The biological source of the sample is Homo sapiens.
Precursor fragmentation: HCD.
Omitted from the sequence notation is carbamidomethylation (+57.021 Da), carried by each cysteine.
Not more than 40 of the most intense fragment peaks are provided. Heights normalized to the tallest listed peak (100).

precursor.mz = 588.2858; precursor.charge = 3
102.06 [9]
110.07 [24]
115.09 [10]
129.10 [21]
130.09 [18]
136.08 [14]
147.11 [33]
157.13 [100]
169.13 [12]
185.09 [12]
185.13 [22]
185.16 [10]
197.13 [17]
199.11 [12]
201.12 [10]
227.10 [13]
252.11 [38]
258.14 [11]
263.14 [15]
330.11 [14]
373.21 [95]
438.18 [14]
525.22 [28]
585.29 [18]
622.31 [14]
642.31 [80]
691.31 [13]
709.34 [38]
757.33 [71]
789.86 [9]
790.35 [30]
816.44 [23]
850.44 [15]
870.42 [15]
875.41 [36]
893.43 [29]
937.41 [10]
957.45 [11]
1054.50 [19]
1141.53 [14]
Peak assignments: [(147.11, "y1"), (373.21, "y3"), (585.29, "y5"), (642.31, "y6"), (757.33, "y7"), (870.42, "y8"), (957.45, "y9"), (1054.50, "y10"), (1141.53, "y11"), (789.86, "y15 2+"), (185.13, "b2"), (622.31, "b6"), (709.34, "b7"), (893.43, "b9"), (129.10, "y1-H2O"), (130.09, "y1-NH3"), (258.14, "y2-H2O"), (875.41, "b9-H2O"), (157.13, "a2"), (185.09, "int. SP"), (199.11, "int. PE-CO"), (201.12, "int. SL"), (227.10, "int. PE"), (252.11, "int. GGH"), (438.18, "int. GGHW"), (102.06, "imm. E"), (110.07, "imm. H")]
Peptide candidates:
  AIGGHWSPSLDGPDPEK [99%]
Elemental formula: C78H115N21O26
Calculated mass: 1761.8322 Da
Backbone bonds with an ion: 10 of 16
From protein: Cell division cycle and apoptosis regulator protein 1 (CCAR1, Q8IX12)
Residues: 499-515
Taxon: Homo sapiens
Stretches of unproven order: A1-I2, G3-W6, P13-D14, P15-E16